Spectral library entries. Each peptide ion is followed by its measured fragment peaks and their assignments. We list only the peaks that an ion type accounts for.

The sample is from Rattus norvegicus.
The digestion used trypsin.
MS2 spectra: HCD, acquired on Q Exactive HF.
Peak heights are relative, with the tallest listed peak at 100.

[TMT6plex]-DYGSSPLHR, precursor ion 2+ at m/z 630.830
110.072	39	imm H
112.088	9	imm R-NH3
157.109	8	y1-H2O
158.093	9	y1-NH3
175.119	100	y1
230.171	39	tag ion
295.152	12	y2-NH3
312.178	8	y2
345.198	37	b1
480.269	5	a2
505.292	5	y4-NH3
508.262	8	b2
522.317	10	y4
543.776	9	b8++
565.282	6	b3
609.347	4	y5
621.825	24	prec-H2O++
622.321	40	prec-NH3++
652.309	9	b4
721.340	5	b5-H2O
739.352	23	b5
753.406	12	y7
916.463	33	y8
921.486	13	a7
949.485	36	b7
1086.533	20	b8
How sure: 99%